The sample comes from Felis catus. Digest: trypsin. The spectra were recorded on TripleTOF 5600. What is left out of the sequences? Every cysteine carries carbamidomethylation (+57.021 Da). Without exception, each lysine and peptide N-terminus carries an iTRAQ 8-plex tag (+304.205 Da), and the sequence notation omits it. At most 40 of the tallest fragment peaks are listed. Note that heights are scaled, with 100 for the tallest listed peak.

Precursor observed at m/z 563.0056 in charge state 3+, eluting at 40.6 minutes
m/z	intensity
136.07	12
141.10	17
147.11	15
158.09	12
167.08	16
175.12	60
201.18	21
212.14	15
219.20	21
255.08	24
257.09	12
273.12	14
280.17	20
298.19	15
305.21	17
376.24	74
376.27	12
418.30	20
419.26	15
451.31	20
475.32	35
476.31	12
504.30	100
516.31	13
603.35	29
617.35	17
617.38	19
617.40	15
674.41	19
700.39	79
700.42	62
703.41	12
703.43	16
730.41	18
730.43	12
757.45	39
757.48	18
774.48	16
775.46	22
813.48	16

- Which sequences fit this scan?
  {"AQIGTVLPSLIDR": "99%"}

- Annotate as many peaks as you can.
  m/z 175.12: y(1)
m/z 516.31: y(4)
m/z 603.35: y(5)
m/z 700.39: y(6)
m/z 813.48: y(7)
m/z 376.24: b(1)
m/z 504.30: b(2)
m/z 617.40: b(3)
m/z 674.41: b(4)
m/z 775.46: b(5)
m/z 158.09: y(1)-NH3
m/z 273.12: y(2)-NH3
m/z 757.45: b(5)-H2O
m/z 476.31: a(2)
m/z 305.21: cleaved tag

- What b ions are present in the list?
  b1, b2, b3, b4 and b5.

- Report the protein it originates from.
  TOG domain-containing protein (CLASP1, A0ABI7WNB6), residues 87 to 99.

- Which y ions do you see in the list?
  y1, y4, y5, y6 and y7.